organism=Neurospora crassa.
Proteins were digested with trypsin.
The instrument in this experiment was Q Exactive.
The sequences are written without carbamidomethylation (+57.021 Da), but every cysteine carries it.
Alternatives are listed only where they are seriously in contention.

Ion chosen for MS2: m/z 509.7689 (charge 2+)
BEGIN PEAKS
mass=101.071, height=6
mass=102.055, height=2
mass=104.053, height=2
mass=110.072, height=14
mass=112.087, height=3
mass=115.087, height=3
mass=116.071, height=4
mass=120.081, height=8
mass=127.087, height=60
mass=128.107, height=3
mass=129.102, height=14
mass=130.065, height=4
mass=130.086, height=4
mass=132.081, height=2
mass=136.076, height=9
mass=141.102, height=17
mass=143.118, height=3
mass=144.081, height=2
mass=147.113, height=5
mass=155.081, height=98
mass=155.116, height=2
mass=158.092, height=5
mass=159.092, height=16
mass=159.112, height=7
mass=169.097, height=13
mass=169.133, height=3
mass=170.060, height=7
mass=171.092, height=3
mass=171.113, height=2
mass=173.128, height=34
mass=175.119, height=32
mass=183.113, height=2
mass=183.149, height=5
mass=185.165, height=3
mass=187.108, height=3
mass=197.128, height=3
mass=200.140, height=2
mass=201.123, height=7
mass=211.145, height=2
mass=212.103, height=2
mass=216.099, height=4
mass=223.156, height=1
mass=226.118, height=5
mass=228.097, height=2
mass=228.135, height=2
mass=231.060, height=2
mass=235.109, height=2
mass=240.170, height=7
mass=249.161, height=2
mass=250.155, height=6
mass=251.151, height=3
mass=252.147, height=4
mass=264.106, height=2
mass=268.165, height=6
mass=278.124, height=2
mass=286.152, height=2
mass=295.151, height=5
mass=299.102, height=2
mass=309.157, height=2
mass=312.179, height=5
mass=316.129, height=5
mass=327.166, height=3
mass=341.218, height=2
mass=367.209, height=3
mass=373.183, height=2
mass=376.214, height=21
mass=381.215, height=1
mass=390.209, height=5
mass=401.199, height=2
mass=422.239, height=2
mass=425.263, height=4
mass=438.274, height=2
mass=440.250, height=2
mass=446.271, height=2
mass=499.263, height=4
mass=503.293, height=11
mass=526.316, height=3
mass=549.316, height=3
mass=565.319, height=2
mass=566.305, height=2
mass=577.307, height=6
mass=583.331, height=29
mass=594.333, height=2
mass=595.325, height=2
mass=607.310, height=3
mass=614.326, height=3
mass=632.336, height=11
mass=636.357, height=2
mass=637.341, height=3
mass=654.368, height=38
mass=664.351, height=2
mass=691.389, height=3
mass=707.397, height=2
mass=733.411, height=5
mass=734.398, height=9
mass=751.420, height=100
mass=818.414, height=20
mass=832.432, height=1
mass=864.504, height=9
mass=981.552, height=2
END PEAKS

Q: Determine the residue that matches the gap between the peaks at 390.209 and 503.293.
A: The spacing of 113.084 matches leucine or isoleucine (L/I), whose residue mass is 113.084.

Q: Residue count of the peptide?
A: Its length is 8 residues.

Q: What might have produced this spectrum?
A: TVWEISQR (99%)

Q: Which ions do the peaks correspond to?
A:
173.128: a2
175.119: y1
818.414: y6
159.092: imm W
503.293: y4
632.336: y5
201.123: b2
101.071: imm Q
158.092: y1-NH3
390.209: y3
252.147: y4++
614.326: y5-H2O
112.087: imm R-NH3
373.183: y3-NH3
401.199: y6-NH3++
183.113: b2-H2O
286.152: y2-NH3
102.055: imm E

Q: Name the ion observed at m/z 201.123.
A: The ion at m/z 201.123 is b2, corresponding to the first 2 residues (TV), charge 1+.

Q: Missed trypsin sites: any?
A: No, none.